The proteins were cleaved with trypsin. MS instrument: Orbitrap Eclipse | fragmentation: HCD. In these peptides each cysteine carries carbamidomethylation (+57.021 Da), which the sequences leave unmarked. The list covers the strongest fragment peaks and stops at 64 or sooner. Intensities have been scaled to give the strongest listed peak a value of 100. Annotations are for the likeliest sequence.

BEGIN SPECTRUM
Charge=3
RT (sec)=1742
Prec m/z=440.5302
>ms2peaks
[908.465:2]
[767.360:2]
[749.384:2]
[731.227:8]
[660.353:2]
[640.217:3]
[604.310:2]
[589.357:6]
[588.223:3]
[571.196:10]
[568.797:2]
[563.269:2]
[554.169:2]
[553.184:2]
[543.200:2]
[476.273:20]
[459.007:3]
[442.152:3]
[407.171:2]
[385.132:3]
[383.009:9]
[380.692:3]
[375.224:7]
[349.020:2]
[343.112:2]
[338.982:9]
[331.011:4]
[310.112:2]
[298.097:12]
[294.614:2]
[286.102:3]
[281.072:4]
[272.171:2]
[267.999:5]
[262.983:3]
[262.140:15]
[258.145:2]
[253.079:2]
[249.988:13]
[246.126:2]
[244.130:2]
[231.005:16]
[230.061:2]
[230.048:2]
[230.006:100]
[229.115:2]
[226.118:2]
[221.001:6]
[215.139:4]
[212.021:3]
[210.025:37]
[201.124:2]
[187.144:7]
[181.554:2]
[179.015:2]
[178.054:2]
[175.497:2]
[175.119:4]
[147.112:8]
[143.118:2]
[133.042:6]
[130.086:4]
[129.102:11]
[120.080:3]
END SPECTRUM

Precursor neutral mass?
1318.569 Da, obtained as 3 × (m/z − 1.00728).

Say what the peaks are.
476.273 y4+
262.140 y2+
298.097 b2+
129.102 y1-H2O+
571.196 b5+
147.112 y1+
731.227 b6+
375.224 y3+
133.042 a1+
589.357 y5+
130.086 y1-NH3+
442.152 b4+
286.102 b5++
385.132 b3+
244.130 y2-H2O+
553.184 b5-H2O+
543.200 a5+
749.384 y6+

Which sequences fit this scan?
CHSGECITLDK
P(correct): 0.99

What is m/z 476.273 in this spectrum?
The signal at m/z 476.273 corresponds to y4+, namely the last 4 residues (TLDK), charge 1+.